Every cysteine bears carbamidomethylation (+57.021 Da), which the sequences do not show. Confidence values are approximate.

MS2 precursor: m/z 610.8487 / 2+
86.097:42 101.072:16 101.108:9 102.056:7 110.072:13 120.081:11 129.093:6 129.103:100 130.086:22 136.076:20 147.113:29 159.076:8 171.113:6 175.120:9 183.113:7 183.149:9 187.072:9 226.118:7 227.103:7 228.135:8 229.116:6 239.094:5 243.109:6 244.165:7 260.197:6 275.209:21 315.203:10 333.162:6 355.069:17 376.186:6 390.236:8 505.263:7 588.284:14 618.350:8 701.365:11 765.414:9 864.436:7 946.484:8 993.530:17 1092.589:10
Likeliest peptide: KVEVFIDDKK
Confidence: confident, 99%
Monoisotopic mass: 1219.6812 Da
Error: +1.3 ppm
Cleavages seen: 8 of 9
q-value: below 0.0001
Neutral mass: 1219.683 Da
Order not fixed by the main ion series: E3-V4
Peak labels: 86.097: Imm-L/I; 101.108: a1; 102.056: Imm-E; 120.081: Imm-F; 129.103: y1-H2O; 130.086: y1-NH3; 147.113: y1; 275.209: y2; 376.186: internal EVF; 390.236: y3; 505.263: y4; 618.350: y5; 765.414: y6; 946.484: b8; 993.530: y8; 1092.589: y9

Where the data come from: Digestion of the proteins employed trypsin. The fragments were produced by HCD.